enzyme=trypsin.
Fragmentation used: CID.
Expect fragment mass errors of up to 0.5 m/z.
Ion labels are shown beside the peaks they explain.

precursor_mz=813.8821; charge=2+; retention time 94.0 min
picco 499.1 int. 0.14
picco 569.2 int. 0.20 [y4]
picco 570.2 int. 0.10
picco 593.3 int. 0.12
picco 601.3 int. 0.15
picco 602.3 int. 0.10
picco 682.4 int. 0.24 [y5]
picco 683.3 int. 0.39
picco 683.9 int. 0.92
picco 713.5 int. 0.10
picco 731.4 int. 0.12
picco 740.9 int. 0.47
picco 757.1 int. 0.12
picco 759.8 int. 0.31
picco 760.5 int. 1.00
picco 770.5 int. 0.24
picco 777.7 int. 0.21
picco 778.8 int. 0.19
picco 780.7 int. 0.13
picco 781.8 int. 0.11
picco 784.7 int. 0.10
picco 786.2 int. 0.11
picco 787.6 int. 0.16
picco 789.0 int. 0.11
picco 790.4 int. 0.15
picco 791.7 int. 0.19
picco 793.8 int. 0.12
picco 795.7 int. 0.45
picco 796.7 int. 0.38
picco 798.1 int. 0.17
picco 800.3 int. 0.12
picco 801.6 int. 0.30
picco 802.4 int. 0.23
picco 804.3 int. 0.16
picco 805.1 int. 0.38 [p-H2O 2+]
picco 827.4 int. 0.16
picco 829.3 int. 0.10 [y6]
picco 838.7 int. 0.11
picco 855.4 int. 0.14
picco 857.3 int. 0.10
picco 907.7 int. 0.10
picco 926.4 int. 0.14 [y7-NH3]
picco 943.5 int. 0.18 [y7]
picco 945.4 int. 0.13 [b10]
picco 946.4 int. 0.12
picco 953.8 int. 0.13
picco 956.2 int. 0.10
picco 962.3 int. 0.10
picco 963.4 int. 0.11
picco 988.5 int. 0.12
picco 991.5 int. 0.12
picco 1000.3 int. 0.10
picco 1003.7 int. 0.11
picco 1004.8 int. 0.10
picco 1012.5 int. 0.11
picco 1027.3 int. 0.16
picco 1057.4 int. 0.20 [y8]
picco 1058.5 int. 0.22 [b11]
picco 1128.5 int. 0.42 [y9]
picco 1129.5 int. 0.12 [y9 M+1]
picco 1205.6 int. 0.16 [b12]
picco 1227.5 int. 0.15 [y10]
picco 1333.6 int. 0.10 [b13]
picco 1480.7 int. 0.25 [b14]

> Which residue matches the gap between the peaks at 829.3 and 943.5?
The separation is 114.2, consistent with asparagine (N) at residue mass 114.0.

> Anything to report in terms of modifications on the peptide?
Yes. Modification(s): oxidation on M12.

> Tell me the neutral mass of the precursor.
A neutral mass of 1625.750 Da follows from (m/z − 1.00728) × 2.

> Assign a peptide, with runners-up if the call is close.
* VDGGAVANNFLM(+15.99)QFQ (0.99)

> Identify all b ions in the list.
b10, b11, b12, b13 and b14.

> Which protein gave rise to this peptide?
Glycerol kinase (glpK, P0A6F4), residues 409 to 423.

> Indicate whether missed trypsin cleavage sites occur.
No missed sites.